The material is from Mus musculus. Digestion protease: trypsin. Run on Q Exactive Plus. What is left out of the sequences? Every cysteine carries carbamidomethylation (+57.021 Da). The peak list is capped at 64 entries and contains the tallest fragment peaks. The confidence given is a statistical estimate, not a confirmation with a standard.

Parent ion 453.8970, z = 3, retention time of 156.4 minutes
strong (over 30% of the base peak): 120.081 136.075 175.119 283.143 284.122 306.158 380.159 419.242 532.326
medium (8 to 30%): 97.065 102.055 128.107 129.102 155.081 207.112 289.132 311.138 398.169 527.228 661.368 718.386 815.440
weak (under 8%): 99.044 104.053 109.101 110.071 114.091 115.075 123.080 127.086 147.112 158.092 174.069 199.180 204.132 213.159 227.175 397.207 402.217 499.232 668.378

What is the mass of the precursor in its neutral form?
From (m/z − 1.00728) × 3 we get 1358.669 Da.

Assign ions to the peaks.
102.055  immonium E
104.053  immonium M
120.081  immonium F
127.086  internal-PG-CO
136.075  immonium Y
155.081  internal-PG
158.092  y1-NH3
175.119  y1
199.180  internal-LL-CO
227.175  internal-LL
283.143  a2
284.122  internal-PGE
289.132  y2-NH3
306.158  y2
311.138  b2
380.159  b3-H2O
397.207  internal-PGEL
398.169  b3
402.217  y3-NH3
419.242  y3
527.228  b4-H2O
532.326  y4
661.368  y5
718.386  y6
815.440  y7

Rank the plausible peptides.
1. YFSFPGELLMR [99%]

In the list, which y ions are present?
y1, y2, y3, y4, y5, y6 and y7.

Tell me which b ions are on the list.
b2 and b3.

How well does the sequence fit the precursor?
The theoretical value, m/z 453.8970, yields a relative error of -0.1 ppm.

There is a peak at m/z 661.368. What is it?
The peak at m/z 661.368 belongs to y5, i.e. the last 5 residues (ELLMR), charge 1+.